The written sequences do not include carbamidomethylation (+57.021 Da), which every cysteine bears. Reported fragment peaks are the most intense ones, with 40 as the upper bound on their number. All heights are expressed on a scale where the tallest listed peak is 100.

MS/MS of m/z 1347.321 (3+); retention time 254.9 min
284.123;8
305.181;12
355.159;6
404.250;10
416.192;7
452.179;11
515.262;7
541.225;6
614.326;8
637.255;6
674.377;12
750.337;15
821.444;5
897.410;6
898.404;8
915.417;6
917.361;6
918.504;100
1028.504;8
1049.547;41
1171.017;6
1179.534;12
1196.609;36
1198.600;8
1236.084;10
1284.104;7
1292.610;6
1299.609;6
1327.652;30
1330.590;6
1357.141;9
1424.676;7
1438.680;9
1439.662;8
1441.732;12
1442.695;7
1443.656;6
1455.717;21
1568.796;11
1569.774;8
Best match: EGPEGANLFIYHLPQEFGDQDLLQMFMPFGNVVSAK as its M+1 isotope [fairly confident, 90%]
Mods: none
Monoisotopic mass: 4037.9332 Da
Explained intensity: 86%
Bonds covered: 17 of 35
Protein's organism: Homo sapiens
Residues whose order the peaks leave open: E1-P3, E4-A6, N7-F9, H12-L13, P14-D21, G30-V32, S34-K36
Annotation: {"284.123": "b3", "305.181": "y3", "355.159": "PQE internal", "404.250": "y4", "416.192": "PFGN internal", "452.179": "b5-18", "515.262": "PFGNV internal", "541.225": "b6", "614.326": "PFGNVV internal", "637.255": "b7-18", "674.377": "y7", "750.337": "b8-18", "821.444": "y8", "897.410": "b9-18", "898.404": "b9-17", "915.417": "b9", "918.504": "y9", "1028.504": "b10", "1049.547": "y10", "1171.017": "b21-17^2", "1179.534": "b21^2", "1196.609": "y11", "1236.084": "b22^2", "1284.104": "b23-17^2", "1292.610": "b23^2", "1299.609": "y23^2", "1327.652": "y12", "1424.676": "y25^2", "1438.680": "y13-17", "1455.717": "y13", "1568.796": "y14"}

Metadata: Species sampled: Homo sapiens. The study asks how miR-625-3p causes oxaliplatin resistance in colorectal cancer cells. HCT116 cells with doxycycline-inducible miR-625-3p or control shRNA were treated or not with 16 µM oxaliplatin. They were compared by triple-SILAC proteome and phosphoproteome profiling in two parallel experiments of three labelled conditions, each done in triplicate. Conditions of this sample: strain: HCT116; material: cells; medium: SILAC RPMI 1640 with dialysed fetal bovine serum; method: triple SILAC, Q Exactive DDA Top12 proteome. Proteins were subjected to digestion with trypsin. Ion dissociation was performed by HCD.